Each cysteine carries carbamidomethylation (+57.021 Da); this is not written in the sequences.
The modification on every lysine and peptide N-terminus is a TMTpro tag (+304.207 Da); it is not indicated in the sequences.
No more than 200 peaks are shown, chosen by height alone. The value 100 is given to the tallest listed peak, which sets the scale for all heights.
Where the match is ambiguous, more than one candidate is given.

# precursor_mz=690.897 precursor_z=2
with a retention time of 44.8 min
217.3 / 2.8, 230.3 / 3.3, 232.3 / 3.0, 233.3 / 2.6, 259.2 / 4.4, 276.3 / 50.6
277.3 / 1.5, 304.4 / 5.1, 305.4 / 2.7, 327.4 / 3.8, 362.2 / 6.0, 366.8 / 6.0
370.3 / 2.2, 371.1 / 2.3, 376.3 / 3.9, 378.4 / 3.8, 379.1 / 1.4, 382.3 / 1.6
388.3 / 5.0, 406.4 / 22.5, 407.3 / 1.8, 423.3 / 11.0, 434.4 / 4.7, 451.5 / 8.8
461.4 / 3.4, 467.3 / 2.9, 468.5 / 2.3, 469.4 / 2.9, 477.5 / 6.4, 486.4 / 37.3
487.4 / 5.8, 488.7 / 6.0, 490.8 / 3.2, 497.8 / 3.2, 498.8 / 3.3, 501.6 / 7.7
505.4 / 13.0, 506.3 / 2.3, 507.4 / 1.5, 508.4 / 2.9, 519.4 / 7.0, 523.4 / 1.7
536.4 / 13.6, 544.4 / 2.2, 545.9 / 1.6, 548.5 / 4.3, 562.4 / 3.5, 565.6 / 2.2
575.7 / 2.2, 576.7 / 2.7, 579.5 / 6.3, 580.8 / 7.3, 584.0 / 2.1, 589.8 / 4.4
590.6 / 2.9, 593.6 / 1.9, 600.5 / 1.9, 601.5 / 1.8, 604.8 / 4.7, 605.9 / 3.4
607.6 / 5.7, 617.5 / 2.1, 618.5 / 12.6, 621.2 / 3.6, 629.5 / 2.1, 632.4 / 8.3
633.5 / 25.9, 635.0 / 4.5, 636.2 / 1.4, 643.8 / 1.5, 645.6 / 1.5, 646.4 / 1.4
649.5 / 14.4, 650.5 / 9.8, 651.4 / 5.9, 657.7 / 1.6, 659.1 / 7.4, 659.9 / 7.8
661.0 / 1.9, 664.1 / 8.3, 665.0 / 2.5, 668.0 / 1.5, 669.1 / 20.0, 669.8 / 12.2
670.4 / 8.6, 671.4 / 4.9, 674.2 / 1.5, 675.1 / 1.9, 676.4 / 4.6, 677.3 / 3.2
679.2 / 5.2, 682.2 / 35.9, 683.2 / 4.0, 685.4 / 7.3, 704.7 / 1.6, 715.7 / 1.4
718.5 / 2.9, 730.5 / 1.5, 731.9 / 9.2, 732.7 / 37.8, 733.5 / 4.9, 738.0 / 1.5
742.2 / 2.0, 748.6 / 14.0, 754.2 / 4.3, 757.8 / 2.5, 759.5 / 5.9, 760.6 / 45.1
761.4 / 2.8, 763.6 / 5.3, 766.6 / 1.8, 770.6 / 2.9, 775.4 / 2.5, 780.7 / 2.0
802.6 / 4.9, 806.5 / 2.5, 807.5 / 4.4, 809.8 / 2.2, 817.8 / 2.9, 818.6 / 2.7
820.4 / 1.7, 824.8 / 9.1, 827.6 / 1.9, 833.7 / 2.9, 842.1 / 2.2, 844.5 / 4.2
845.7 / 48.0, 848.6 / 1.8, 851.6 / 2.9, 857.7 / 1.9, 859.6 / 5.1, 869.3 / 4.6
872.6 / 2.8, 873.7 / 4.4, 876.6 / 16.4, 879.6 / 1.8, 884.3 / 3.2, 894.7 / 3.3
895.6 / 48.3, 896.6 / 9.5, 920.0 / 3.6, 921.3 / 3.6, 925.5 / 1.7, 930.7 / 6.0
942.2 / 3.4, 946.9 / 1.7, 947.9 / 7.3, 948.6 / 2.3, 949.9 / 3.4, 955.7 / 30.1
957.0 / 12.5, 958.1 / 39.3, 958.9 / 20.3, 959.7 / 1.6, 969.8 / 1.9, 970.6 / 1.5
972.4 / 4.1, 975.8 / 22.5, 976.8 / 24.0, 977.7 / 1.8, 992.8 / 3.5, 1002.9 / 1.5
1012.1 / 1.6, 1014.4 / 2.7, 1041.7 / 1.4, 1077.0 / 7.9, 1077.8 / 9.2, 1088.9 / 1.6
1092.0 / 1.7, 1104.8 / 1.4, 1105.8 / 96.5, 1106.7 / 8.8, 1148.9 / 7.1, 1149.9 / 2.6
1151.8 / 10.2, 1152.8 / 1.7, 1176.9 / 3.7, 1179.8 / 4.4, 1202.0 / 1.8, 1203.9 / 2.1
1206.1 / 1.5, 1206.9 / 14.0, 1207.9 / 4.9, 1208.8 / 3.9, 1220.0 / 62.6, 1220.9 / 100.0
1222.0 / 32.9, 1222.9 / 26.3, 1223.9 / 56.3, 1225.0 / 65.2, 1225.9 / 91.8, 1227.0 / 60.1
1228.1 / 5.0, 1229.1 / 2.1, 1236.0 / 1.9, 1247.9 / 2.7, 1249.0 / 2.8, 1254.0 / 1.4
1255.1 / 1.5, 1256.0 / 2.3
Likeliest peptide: TVQVIMETR - 0.99
Modifications: only the fixed ones
Molecular formula: C53[13C]7H106N14[15N]2O18S
Calculated mass: 1379.7767 Da
Backbone bonds with an ion: 8 of 8
From protein: 1-phosphatidylinositol 4,5-bisphosphate phosphodiesterase gamma-2 (PLCG2, P16885)
Measured neutral mass: 1379.779 Da
Assignments: 276.3 -> y2 | 406.4 -> b1 | 407.3 -> b1 iso1 | 477.5 -> a2 | 505.4 -> b2 | 506.3 -> b2 iso1 | 519.4 -> y4-NH3 | 536.4 -> y4 | 632.4 -> y5-NH3 | 633.5 -> b3 | 649.5 -> y5 | 682.2 -> precursor-H2O++ | 732.7 -> b4 | 733.5 -> b4 iso1 | 748.6 -> y6 | 845.7 -> b5 | 859.6 -> y7-NH3 | 876.6 -> y7 | 975.8 -> y8 | 976.8 -> b6 | 977.7 -> b6 iso1 | 1077.8 -> a7 | 1105.8 -> b7 | 1106.7 -> b7 iso1 | 1206.9 -> b8 | 1207.9 -> b8 iso1

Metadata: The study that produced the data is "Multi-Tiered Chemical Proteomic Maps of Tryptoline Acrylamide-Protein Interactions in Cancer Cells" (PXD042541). Source organism: Homo sapiens. Sample details: strain: Ramos; material: cells. Digestion was done with trypsin. For these spectra the fragmentation method was CID. Expect fragment mass errors of up to 0.5 m/z.